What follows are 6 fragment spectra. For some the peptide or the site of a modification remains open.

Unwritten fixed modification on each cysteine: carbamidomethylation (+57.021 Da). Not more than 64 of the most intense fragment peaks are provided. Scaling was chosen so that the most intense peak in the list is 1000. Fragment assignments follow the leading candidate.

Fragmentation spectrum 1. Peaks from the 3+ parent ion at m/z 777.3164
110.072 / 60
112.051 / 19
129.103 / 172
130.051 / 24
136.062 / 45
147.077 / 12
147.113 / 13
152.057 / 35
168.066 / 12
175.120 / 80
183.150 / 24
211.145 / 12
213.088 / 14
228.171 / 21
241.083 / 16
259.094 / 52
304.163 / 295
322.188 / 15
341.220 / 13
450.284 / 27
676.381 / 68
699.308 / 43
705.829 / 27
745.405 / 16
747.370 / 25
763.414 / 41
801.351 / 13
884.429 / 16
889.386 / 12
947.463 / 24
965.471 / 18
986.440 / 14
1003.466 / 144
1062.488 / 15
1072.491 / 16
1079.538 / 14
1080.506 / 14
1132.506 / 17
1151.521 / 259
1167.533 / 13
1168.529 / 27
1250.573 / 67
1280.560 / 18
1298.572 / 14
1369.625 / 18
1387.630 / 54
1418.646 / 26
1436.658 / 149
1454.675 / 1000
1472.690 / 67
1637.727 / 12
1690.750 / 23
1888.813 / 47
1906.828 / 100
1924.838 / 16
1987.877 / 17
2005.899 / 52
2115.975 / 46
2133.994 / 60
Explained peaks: 175.120 -> y1, 322.188 -> y2, 450.284 -> y3, 676.381 -> y5, 763.414 -> y6, 965.471 -> y8, 1080.506 -> y9, 1167.533 -> y10, 228.171 -> b2, 745.405 -> y6-H2O, 947.463 -> y8-H2O, 1062.488 -> y9-H2O, 1250.573 -> y11-H3PO4, 1387.630 -> y12-H3PO4, 1637.727 -> y14-H3PO4, 211.145 -> b2-NH3, 747.370 -> b7-H3PO4, 884.429 -> b8-H3PO4, 110.072 -> imm H
Candidate: KVS[+79.9663]EASYHT[+79.9663]SDSDSPEKFR
Match probability: 0.70
Alternative assignments: KVSEAS[+79.9663]YHT[+79.9663]SDSDSPEKFR, 0.15; KVS[+79.9663]EASYHTS[+79.9663]DSDSPEKFR, 0.15
The doubt is over which residue is modified.
From protein: START domain-containing protein (A0A913YAM3) | Location: 253-271

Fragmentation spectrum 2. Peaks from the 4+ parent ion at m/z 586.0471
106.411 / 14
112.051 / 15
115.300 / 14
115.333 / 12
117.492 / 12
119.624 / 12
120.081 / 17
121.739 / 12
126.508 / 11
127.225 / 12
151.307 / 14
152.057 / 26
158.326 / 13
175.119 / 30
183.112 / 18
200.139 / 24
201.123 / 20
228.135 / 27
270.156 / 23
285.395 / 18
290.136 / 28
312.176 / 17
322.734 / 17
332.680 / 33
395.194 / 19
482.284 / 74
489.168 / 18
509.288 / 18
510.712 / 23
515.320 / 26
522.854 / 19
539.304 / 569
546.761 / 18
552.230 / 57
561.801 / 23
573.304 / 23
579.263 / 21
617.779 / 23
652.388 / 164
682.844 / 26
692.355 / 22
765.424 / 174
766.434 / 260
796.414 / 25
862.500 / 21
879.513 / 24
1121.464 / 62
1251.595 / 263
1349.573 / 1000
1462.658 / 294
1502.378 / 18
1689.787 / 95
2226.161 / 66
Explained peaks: 175.119 -> y1, 312.176 -> y2, 482.284 -> y4, 539.304 -> y5, 270.156 -> y5++, 652.388 -> y6, 766.434 -> y7, 879.513 -> y8, 2226.161 -> y19, 510.712 -> b8++, 1121.464 -> b9, 617.779 -> b10++, 1349.573 -> b11, 1462.658 -> b12, 1689.787 -> b14, 579.263 -> b5-H3PO4, 290.136 -> b5-H3PO4++, 692.355 -> b6-H3PO4, 552.230 -> b9-H2O++, 1251.595 -> b11-H3PO4, 682.844 -> b12-H3PO4++, 796.414 -> b14-H3PO4++, 200.139 -> internal LN-CO, 228.135 -> internal LN
Candidate: DRTHS[+79.9663]ITETLDLLNLGVAHR
Match probability: 0.75
Alternative assignments: DRT[+79.9663]HSITETLDLLNLGVAHR, 0.25
The doubt is over which residue is modified.
From protein: Auxilin (A0A913YYP7) | Location: 862-881

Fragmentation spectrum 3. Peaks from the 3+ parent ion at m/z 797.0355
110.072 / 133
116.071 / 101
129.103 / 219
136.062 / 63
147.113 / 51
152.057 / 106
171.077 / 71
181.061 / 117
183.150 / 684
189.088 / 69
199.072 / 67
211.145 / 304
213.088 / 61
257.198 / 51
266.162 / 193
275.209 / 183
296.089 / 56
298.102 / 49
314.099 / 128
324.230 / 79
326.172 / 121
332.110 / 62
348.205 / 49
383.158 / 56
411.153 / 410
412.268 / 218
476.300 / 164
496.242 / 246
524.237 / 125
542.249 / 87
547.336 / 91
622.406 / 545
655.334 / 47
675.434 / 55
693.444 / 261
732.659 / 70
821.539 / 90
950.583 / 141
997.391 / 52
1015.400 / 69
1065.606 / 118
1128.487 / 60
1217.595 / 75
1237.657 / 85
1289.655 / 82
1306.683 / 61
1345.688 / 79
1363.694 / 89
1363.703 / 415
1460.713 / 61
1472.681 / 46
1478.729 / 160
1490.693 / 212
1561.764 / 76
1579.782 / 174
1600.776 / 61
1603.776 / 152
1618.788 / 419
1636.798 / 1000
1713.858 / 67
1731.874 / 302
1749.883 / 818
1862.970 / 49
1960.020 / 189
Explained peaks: 147.113 -> y1, 275.209 -> y2, 412.268 -> y3, 622.406 -> y5, 693.444 -> y6, 821.539 -> y7, 950.583 -> y8, 1065.606 -> y9, 1237.657 -> y11, 332.110 -> b3, 542.249 -> b5, 655.334 -> b6, 129.103 -> y1-H2O, 257.198 -> y2-H2O, 1306.683 -> y12-H3PO4, 1363.694 -> y13-H3PO4, 1478.729 -> y14-H3PO4, 1579.782 -> y15-H3PO4, 1636.798 -> y16-H3PO4, 1749.883 -> y17-H3PO4, 1862.970 -> y18-H3PO4, 1960.020 -> y19-H3PO4, 199.072 -> b2-H2O, 314.099 -> b3-H2O, 411.153 -> b4-H2O, 524.237 -> b5-H2O, 189.088 -> a2, 183.150 -> internal PI-CO, 211.145 -> internal PI, 213.088 -> internal DP, 266.162 -> internal HK, 324.230 -> internal PIL, 326.172 -> internal DPI, 348.205 -> internal PLH, 476.300 -> internal PLHK, 110.072 -> imm H
Candidate: ESDPILGTDGS[+79.9663]GDDEKAPLHKK
Match probability: 0.98
From protein: Sodium/calcium exchanger membrane region domain-containing protein (A0A913XSM6) | Location: 330-351

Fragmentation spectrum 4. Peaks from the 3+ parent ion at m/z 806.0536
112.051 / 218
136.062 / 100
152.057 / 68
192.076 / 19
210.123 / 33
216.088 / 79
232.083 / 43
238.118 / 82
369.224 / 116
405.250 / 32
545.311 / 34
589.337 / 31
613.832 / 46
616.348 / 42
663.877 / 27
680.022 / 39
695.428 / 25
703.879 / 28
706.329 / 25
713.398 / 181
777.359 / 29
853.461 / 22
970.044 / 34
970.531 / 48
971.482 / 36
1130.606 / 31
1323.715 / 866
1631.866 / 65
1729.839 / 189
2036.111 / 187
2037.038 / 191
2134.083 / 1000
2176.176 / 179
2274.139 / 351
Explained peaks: 369.224 -> y3, 613.832 -> y11++, 1323.715 -> y12, 1729.839 -> y15, 2037.038 -> y18, 2134.083 -> y19, 703.879 -> y13-H3PO4++, 1631.866 -> y15-H3PO4, 2036.111 -> y19-H3PO4, 589.337 -> b6-H3PO4, 405.250 -> internal PPPL
Candidate: TT[+79.9663]PPPLPQT[+79.9663]PPPAEHNLVPPR
Match probability: 0.70
Alternative assignments: T[+79.9663]TPPPLPQT[+79.9663]PPPAEHNLVPPR, 0.20
The doubt is over which residue is modified.
From protein: Rho GTPase-activating protein 26 (A0A913YFY7) | Location: 861-881

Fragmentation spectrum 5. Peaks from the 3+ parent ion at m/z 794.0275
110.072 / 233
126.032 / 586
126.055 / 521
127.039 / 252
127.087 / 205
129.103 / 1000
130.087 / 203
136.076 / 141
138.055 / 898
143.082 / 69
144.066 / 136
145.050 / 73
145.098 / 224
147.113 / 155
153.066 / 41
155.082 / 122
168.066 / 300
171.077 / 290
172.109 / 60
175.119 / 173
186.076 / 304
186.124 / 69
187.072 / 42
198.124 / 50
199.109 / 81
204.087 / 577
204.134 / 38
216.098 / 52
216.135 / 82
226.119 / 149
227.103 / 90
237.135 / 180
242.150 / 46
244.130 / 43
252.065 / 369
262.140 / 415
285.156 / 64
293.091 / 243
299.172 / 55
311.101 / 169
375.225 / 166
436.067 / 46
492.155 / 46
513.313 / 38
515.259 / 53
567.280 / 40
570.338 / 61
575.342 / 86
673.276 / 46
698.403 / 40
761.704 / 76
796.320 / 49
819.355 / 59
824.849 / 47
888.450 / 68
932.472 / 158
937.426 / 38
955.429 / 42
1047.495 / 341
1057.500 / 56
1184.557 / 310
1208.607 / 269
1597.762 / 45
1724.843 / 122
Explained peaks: 147.113 -> y1, 262.140 -> y2, 375.225 -> y3, 575.342 -> y5, 932.472 -> y9, 1047.495 -> y10, 1184.557 -> y11, 1724.843 -> y16, 216.135 -> b2, 129.103 -> y1-H2O, 130.087 -> y1-NH3, 244.130 -> y2-H2O, 198.124 -> b2-H2O, 199.109 -> b2-NH3, 285.156 -> b3-H3PO4, 143.082 -> b3-H3PO4++, 110.072 -> imm H
Candidate: KSS[+79.9663]TGDKPESVHDGNADSLLDK
Match probability: 0.40
Alternative assignments: KSSTGDKPES[+79.9663]VHDGNADSLLDK, 0.40; KSST[+79.9663]GDKPESVHDGNADSLLDK, 0.10
The doubt is over which residue is modified.
From protein: E3 SUMO-protein ligase RanBP2-like (A0A913XRX9) | Location: 2558-2579

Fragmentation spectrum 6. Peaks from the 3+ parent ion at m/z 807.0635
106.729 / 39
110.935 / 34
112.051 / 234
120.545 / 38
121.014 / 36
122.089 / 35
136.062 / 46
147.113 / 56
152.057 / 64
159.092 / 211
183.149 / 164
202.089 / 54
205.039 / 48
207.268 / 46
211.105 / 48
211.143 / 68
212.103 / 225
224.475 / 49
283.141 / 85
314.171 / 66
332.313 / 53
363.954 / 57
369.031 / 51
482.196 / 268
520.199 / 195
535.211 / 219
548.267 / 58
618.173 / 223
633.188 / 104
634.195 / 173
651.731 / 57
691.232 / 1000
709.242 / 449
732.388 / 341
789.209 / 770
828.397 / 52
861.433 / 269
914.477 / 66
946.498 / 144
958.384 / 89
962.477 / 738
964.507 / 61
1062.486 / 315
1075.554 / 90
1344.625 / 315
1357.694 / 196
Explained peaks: 147.113 -> y1, 548.267 -> y5, 732.388 -> y7, 861.433 -> y8, 962.477 -> y9, 1075.554 -> y10, 1357.694 -> y13, 211.143 -> b2, 1062.486 -> b10, 1344.625 -> b13, 964.507 -> b10-H3PO4, 183.149 -> a2, 283.141 -> internal PNA, 314.171 -> internal EAL
Candidate: PILTGTS[+79.9663]PTNPNALTEALENASK
Match probability: 0.65
Alternative assignments: PILTGT[+79.9663]SPTNPNALTEALENASK, 0.10; PILT[+79.9663]GTSPTNPNALTEALENASK, 0.10
The doubt is over which residue is modified.
From protein: Nuclear pore complex protein Nup155 (A0A913WYU6) | Location: 2-24

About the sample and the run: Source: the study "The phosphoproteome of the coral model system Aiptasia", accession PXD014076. The biological source of the sample is Exaiptasia diaphana. Urea lysis, FASP trypsin/Lys-C digestion, high pH reversed-phase fractionation, TiO2 phosphopeptide enrichment, nanoLC on C18 with Q Exactive HF (DDA) or Orbitrap Fusion Lumos (DIA). For digestion, trypsin was used. Fragments with a clear isotope pattern were recalculated as singly charged ions.